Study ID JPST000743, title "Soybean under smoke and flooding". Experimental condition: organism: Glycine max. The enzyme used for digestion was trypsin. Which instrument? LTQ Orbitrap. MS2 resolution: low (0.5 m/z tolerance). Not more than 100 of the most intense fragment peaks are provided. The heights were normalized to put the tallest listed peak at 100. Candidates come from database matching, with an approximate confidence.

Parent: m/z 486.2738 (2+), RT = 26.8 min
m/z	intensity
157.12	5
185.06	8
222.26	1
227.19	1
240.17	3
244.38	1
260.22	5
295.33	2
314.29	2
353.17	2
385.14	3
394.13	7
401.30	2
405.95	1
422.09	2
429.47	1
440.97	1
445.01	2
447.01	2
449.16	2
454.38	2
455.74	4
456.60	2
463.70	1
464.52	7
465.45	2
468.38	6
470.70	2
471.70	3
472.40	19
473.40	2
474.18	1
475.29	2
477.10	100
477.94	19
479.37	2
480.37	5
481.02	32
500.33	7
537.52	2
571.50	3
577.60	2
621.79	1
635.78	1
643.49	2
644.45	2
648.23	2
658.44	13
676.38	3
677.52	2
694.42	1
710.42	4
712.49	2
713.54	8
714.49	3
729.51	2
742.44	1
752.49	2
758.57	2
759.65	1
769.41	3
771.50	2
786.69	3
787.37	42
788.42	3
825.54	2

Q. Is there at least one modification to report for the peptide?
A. Nope.

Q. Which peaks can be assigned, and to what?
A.
260.22 → y2 +LK
472.40 → y4 +PD
571.50 → y5 +V
658.44 → y6 +S
787.37 → y7 +E
185.06 → b2 +AI
314.29 → b3 +E
500.33 → b5 +SV
454.38 → y4-H2O
769.41 → y7-H2O
157.12 → a2
477.10 → precursor-H2O++
473.40 → y4 iso1
788.42 → y7 iso1

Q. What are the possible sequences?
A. AIESVPDLK, probability 0.99